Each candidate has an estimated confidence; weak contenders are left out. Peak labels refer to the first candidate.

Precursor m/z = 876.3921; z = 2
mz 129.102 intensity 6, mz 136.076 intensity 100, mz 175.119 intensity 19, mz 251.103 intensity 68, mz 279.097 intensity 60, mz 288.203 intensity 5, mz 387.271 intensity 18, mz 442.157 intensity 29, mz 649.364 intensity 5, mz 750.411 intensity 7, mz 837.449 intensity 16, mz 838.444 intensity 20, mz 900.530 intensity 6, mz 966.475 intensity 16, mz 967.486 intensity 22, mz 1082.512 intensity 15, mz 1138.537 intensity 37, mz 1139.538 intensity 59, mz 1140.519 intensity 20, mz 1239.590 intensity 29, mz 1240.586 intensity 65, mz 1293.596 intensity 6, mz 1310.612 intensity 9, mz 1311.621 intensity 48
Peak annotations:
* 136.08 = immonium Y
* 251.10 = a(2)
* 279.10 = b(2)
* 1138.54 = y(10)
* 1239.59 = y(11)
* 442.16 = b(3)
* 175.12 = y(1)
* 387.27 = y(3)
* 837.45 = y(7)
* 966.48 = y(8)
* 1310.61 = y(12)
* 750.41 = y(6)
* 1293.60 = y(12)-NH3
* 288.20 = y(2)
* 649.36 = y(5)
Candidate sequences:
1) DYYATGDESTFDVLR (0.99)
PTMs: none; Monoisotopic mass: 1750.7686 Da; Error: +0.6 ppm; Share of listed intensity explained: 62%; Protein match: alcohol dehydrogenase (NADP(+)) (RAM_02285, A0A9R0U5V7); Position in protein: 222-236; Taxon: Amycolatopsis mediterranei; Measured neutral mass: 1750.770 Da; Stretches of unproven order: D1-Y2, G6-D7, F11-D12

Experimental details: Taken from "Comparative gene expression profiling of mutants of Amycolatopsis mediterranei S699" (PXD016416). The sample was obtained from Amycolatopsis mediterranei S699. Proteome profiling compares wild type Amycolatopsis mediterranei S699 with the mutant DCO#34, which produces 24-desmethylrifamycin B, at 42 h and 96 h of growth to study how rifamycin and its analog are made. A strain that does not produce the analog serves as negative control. Experimental condition: material: cells. Enzyme: trypsin. Measurements were performed with Q Exactive as the instrument.